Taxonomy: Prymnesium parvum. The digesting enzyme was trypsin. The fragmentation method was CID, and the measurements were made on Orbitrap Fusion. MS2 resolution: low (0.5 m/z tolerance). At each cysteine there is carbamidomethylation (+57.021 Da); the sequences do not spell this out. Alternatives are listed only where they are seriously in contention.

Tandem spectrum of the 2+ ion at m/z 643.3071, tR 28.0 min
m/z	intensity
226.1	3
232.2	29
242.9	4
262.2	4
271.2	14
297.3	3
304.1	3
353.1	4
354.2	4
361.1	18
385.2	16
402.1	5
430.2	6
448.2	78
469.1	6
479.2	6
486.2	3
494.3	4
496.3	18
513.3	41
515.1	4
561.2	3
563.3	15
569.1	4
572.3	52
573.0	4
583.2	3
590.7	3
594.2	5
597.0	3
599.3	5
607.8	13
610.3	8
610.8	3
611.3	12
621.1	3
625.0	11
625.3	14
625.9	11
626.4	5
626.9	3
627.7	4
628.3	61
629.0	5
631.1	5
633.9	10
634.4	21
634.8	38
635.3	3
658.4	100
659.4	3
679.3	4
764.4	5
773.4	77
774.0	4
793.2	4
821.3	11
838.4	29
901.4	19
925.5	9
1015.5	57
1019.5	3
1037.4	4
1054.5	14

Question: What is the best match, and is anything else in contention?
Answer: AAQNQDPISEGR
P(correct): 0.99

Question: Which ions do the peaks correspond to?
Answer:
- y2, 232.2
- y3, 361.1
- y4, 448.2
- y5, 561.2
- y6, 658.4
- y7, 773.4
- y8, 901.4
- y9, 1015.5
- y10 2+, 572.3
- y11 2+, 607.8
- b3, 271.2
- b4, 385.2
- b5, 513.3
- b6, 628.3
- b8, 838.4
- b9, 925.5
- b10, 1054.5
- y4-H2O, 430.2
- y10-H2O 2+, 563.3
- b5-NH3, 496.3
- b6-H2O, 610.3
- b6-NH3, 611.3
- b8-NH3, 821.3
- b10-NH3, 1037.4
- precursor-H2O 2+, 634.8
- y6 iso1, 659.4

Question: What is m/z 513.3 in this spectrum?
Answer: It is b5 at m/z 513.3: the first 5 residues (AAQNQ), charge 1+.

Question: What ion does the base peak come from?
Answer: The peak at m/z 658.4 is the ion y6, which here means the last 6 residues (PISEGR), charge 1+.

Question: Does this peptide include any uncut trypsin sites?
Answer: Count: 0.

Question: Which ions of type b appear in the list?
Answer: b3, b4, b5, b6, b8, b9 and b10.